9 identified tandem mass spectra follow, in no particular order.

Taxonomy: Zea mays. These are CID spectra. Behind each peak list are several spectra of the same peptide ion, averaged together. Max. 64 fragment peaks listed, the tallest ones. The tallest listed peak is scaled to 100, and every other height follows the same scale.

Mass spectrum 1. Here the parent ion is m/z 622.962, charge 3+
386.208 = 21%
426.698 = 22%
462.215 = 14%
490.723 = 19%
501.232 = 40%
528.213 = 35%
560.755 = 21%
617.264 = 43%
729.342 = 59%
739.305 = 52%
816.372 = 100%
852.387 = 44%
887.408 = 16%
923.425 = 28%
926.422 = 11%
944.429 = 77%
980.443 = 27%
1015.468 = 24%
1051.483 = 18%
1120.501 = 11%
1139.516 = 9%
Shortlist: {"DFHQPNLAGASIDN[Deamidated]GGPR": "firm, 99%"}
Fragment ions: 386.208 y4, 501.232 y5, 729.342 y7, 816.372 y8, 887.408 y9, 944.429 y10, 1015.468 y11, 528.213 b4, 739.305 b6, 852.387 b7, 426.698 b7 2+, 923.425 b8, 462.215 b8 2+, 980.443 b9, 490.723 b9 2+, 1051.483 b10, 926.422 y10-H2O, 1120.501 b11-H2O, 560.755 b11-H2O 2+

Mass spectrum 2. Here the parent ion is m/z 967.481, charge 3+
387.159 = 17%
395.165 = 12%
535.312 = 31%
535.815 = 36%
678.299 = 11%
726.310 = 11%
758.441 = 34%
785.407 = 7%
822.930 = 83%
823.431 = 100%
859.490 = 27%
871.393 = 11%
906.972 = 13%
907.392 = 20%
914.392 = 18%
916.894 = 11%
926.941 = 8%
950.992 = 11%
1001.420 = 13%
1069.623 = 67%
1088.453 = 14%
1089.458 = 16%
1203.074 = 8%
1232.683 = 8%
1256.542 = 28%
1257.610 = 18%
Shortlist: {"AWEPPFDASSPAPPMSYPITGLAALASR": "good, 90%"}
Fragment ions: 758.441 y8, 859.490 y9, 1069.623 y11, 535.312 y11 2+, 1232.683 y12, 822.930 y16 2+, 906.972 y18 2+, 1257.610 y25 2+, 387.159 b3, 914.392 b8, 1001.420 b9, 1088.453 b10, 1256.542 b12, 535.815 y11 2+ 13C, 823.431 y16 2+ 13C, 1089.458 b10 13C

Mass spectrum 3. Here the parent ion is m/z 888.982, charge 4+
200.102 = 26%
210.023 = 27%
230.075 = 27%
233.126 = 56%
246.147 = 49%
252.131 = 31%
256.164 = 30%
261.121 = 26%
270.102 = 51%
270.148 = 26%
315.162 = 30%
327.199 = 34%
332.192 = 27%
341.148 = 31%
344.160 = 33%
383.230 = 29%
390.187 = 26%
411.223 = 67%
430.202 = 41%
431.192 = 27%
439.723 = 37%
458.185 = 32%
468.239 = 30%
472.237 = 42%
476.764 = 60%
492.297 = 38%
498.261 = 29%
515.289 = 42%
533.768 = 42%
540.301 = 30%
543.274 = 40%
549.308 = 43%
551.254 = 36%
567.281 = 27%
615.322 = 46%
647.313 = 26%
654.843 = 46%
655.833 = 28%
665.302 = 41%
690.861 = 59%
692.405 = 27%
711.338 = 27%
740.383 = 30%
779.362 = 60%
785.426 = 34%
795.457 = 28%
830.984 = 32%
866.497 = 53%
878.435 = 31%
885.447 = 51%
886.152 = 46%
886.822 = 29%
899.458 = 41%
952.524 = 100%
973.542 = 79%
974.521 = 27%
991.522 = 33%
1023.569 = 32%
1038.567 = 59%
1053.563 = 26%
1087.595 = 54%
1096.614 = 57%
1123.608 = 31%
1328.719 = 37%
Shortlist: {"ALATDAAGNIPALEAVEVDAARPIAVTPYSIVFAR": "good, 90%"}
Fragment ions: 492.297 y4, 692.405 y6, 952.524 y8, 476.764 y8 2+, 1053.563 y9, 795.457 y14 2+, 830.984 y15 2+, 866.497 y16 2+, 973.542 y18 2+, 1087.595 y20 2+, 1123.608 y33 3+, 256.164 b3, 472.237 b5, 543.274 b6, 200.102 AAG internal, 411.223 PALE internal

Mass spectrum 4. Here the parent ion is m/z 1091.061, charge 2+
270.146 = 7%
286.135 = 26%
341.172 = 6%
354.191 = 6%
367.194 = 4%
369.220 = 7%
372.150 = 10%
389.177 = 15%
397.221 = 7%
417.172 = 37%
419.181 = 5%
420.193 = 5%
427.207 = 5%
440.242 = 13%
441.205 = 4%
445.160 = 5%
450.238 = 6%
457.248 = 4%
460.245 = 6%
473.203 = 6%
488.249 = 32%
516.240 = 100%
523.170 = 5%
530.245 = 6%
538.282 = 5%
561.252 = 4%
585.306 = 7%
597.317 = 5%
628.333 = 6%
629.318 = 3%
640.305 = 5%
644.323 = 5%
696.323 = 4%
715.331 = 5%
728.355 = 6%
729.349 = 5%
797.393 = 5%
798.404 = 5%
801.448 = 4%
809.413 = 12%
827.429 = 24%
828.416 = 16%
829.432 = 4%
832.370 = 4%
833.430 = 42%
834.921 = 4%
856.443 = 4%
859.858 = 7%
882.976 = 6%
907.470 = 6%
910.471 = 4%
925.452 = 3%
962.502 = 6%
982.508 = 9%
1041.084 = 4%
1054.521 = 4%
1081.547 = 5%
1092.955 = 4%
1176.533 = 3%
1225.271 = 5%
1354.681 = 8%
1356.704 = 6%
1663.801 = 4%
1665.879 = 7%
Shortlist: {"AVDMVPTLPFEALTASDYIK": "good, 90%"}
Fragment ions: 538.282 y4, 797.393 y7, 910.471 y8, 629.318 y11 2+, 1354.681 y12, 1665.879 y15, 833.430 y15 2+, 882.976 y16 2+, 286.135 b3, 417.172 b4, 516.240 b5, 827.429 b8, 696.323 b7-H2O, 809.413 b8-H2O, 389.177 a4, 488.249 a5

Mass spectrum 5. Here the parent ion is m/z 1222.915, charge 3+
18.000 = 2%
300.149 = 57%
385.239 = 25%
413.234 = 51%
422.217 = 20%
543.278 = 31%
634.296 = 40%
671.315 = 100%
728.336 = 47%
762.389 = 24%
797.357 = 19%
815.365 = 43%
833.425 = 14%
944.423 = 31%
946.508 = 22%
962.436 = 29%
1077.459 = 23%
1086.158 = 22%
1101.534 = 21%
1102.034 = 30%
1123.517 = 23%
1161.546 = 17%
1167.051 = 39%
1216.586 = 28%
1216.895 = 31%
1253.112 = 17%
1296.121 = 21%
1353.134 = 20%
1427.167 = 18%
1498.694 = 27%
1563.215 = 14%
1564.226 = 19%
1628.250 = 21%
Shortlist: {"ADLLEEGSFDSAVMAC[Carbamidomethyl]EGVFHTASPVLAKPDSTSK": "good, 90%"}
Fragment ions: 422.217 y4, 634.296 y6, 762.389 y7, 833.425 y8, 946.508 y9, 1101.534 y21 2+, 1167.051 y22 2+, 1216.586 y23 2+, 1353.134 y26 2+, 1498.694 y29 2+, 1563.215 y30 2+, 300.149 b3, 413.234 b4, 671.315 b6, 728.336 b7, 815.365 b8, 962.436 b9, 1077.459 b10, 797.357 b8-H2O, 944.423 b9-H2O, 385.239 a4, 1216.895 precursor-H2O 3+, 1102.034 y21 2+ 13C

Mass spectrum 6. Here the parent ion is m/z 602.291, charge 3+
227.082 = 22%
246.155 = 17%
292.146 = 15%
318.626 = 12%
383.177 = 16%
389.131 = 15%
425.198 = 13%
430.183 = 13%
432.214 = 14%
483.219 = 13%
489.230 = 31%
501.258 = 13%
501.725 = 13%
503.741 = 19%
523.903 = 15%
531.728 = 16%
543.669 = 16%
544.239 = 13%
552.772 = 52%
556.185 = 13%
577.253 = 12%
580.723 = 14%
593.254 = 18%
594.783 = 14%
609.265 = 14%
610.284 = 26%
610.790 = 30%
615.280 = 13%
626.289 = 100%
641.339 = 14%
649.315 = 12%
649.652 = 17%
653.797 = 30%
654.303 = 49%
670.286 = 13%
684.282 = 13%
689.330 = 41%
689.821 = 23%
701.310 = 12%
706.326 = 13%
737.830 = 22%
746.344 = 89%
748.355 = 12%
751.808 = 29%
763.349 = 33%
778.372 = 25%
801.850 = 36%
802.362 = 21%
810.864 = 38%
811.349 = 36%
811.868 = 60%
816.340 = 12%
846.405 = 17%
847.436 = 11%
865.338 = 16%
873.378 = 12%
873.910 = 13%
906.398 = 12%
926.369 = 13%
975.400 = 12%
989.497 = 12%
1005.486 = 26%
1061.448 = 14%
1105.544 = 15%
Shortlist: {"ALENASDVELHHGADAR": "firm, 99%"}
Fragment ions: 246.155 y2, 432.214 y4, 489.230 y5, 626.289 y6, 763.349 y7, 1005.486 y9, 552.772 y10 2+, 610.284 y11 2+, 653.797 y12 2+, 689.330 y13 2+, 746.344 y14 2+, 810.864 y15 2+, 701.310 b7, 609.265 y6-NH3, 737.830 y14-NH3 2+, 801.850 y15-H2O 2+, 802.362 y15-NH3 2+, 684.282 b7-NH3, 610.790 y11 2+ 13C, 689.821 y13 2+ 13C

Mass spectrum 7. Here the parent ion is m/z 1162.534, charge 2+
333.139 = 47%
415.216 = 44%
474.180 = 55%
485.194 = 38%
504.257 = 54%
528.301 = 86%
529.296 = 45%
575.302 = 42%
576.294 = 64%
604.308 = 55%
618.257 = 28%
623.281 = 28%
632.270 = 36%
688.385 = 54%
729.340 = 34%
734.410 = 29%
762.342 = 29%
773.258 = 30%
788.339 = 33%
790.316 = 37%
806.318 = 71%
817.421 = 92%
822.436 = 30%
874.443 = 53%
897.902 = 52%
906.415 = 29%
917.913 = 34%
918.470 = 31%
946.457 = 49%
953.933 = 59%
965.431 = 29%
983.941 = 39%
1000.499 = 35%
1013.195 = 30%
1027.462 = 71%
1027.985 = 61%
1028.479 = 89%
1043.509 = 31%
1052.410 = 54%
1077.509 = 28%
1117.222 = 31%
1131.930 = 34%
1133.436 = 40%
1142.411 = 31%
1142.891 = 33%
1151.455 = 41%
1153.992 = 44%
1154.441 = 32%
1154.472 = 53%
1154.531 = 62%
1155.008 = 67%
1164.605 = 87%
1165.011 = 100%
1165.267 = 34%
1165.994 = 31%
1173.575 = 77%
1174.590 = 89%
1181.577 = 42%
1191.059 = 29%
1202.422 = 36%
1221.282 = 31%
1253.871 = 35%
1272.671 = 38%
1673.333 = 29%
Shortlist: {"DGVSDGQFDMVLNEELADLEK": "good, 90%"}
Fragment ions: 504.257 y4, 575.302 y5, 688.385 y6, 817.421 y7, 946.457 y8, 1173.575 y10, 1272.671 y11, 474.180 b5, 806.318 b8, 1052.410 b10, 1151.455 b11, 1043.509 y9-NH3, 788.339 b8-H2O, 1133.436 b11-H2O, 1153.992 precursor-NH3 2+, 1174.590 y10 13C

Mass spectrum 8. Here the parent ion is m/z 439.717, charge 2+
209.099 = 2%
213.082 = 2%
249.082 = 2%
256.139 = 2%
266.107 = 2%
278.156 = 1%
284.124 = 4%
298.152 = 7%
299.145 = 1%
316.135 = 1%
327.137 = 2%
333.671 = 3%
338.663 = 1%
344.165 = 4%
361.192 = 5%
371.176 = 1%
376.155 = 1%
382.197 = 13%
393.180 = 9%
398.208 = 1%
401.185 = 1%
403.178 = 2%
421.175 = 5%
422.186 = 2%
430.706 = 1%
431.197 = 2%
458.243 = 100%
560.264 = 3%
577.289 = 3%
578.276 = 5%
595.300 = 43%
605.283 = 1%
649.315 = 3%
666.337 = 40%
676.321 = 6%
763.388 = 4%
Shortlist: {"DPAHPWR": "firm, 99%"}
Fragment ions: 361.192 y2, 458.243 y3, 595.300 y4, 298.152 y4 2+, 666.337 y5, 333.671 y5 2+, 763.388 y6, 382.197 y6 2+, 213.082 b2, 421.175 b4, 344.165 y2-NH3, 577.289 y4-H2O, 578.276 y4-NH3, 649.315 y5-NH3, 266.107 b3-H2O, 393.180 a4, 430.706 precursor-H2O 2+, 431.197 precursor-NH3 2+, 209.099 AH internal, 422.186 b4 13C

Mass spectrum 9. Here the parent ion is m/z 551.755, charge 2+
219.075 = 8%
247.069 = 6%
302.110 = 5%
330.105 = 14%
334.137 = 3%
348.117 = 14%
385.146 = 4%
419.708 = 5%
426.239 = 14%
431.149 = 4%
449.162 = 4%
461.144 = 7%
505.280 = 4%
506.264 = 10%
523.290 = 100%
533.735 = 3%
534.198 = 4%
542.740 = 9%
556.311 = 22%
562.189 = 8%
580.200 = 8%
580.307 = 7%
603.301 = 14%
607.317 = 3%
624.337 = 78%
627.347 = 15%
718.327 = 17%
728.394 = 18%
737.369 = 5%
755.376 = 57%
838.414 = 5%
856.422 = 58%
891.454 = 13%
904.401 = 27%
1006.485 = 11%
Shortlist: {"DMTMTPPGPR": "firm, 99%"}
Fragment ions: 426.239 y4, 523.290 y5, 624.337 y6, 755.376 y7, 856.422 y8, 247.069 b2, 348.117 b3, 580.200 b5, 506.264 y5-NH3, 737.369 y7-H2O, 838.414 y8-H2O, 419.708 y8-H2O 2+, 330.105 b3-H2O, 461.144 b4-H2O, 562.189 b5-H2O, 219.075 a2, 542.740 precursor-H2O 2+, 334.137 TMT internal